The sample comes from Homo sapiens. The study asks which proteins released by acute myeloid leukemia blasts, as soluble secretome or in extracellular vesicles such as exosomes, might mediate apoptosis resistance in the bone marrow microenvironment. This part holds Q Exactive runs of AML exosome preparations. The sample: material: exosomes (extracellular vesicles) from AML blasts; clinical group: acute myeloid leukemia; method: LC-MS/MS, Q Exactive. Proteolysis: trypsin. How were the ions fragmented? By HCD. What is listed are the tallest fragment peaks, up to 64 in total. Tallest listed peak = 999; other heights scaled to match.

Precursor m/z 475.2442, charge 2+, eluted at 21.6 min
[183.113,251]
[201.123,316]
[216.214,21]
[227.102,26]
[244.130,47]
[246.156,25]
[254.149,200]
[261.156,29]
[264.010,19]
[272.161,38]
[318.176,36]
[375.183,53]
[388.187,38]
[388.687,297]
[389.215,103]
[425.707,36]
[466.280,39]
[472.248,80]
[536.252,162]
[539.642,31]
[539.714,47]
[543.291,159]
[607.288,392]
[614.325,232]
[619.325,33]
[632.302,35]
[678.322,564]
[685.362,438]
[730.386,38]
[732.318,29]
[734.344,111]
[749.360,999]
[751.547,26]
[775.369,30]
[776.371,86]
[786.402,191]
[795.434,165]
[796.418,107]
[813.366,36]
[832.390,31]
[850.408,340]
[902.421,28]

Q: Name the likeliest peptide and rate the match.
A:
1. VTAAAM(ox)AGNK	confident, 99%

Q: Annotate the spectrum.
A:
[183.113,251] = b2-H2O
[201.123,316] = b2
[216.214,21] = ?
[227.102,26] = ?
[244.130,47] = y2-NH3
[246.156,25] = ?
[254.149,200] = b3-H2O
[261.156,29] = y2
[264.010,19] = ?
[272.161,38] = b3
[318.176,36] = y3
[375.183,53] = y8++
[388.187,38] = ?
[388.687,297] = ?
[389.215,103] = y4
[425.707,36] = y9++
[466.280,39] = ?
[472.248,80] = y5-CH4SO
[536.252,162] = y5
[539.642,31] = ?
[539.714,47] = ?
[543.291,159] = y6-CH4SO
[607.288,392] = y6
[614.325,232] = y7-CH4SO
[619.325,33] = ?
[632.302,35] = b7
[678.322,564] = y7
[685.362,438] = y8-CH4SO
[730.386,38] = ?
[732.318,29] = ?
[734.344,111] = ?
[749.360,999] = y8
[751.547,26] = ?
[775.369,30] = ?
[776.371,86] = ?
[786.402,191] = ?
[795.434,165] = ?
[796.418,107] = ?
[813.366,36] = ?
[832.390,31] = y9-H2O
[850.408,340] = y9
[902.421,28] = ?

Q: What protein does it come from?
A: Nucleoprotein TPR (TPR, P12270), residues 1681 to 1690.

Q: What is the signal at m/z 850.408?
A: It is y9 at m/z 850.408: the last 9 residues (TAAAMAGNK), charge 1+.

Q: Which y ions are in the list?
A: y2, y3, y4, y5, y6, y7, y8 and y9.